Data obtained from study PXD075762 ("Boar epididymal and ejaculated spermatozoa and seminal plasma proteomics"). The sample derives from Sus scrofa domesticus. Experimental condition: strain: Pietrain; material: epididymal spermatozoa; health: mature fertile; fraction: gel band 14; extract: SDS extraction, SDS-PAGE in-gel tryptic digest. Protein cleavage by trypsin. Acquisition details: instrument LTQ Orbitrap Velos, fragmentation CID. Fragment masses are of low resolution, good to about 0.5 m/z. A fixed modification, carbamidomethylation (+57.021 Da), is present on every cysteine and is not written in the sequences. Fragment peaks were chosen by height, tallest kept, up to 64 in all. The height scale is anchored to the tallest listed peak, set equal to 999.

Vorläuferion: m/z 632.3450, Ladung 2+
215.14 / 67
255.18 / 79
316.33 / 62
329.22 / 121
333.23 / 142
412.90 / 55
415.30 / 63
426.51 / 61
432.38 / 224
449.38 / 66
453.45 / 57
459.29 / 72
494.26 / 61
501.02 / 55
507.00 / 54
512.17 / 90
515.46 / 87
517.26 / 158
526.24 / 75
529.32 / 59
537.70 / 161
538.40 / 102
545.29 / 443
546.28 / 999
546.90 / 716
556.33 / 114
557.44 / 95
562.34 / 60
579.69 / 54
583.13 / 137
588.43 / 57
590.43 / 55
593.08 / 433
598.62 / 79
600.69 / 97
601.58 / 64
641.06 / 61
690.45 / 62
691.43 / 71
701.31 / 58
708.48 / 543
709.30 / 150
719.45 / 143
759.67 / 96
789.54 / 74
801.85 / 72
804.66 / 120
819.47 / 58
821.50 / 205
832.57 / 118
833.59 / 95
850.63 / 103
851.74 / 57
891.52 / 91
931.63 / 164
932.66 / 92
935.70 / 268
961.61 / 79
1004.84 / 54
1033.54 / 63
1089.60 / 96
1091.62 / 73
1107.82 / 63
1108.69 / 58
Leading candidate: GDRNLYIVTGR
ID confidence: 0.99
Formula: C54H90N18O17
From protein: Calicin (CCIN, F1ST87)
Residues the ladder does not order: G1-D2, T9-G10
Peak labels: 215.14 y2-NH3, 329.22 b3, 333.23 y3, 432.38 y4, 538.40 b5-H2O, 545.29 y5, 546.28 y9++, 556.33 b5, 690.45 y6-H2O, 701.31 b6-H2O, 708.48 y6, 709.30 y6 isotope, 719.45 b6, 821.50 y7, 832.57 b7, 931.63 b8, 932.66 b8 isotope, 935.70 y8, 1089.60 b10, 1091.62 y9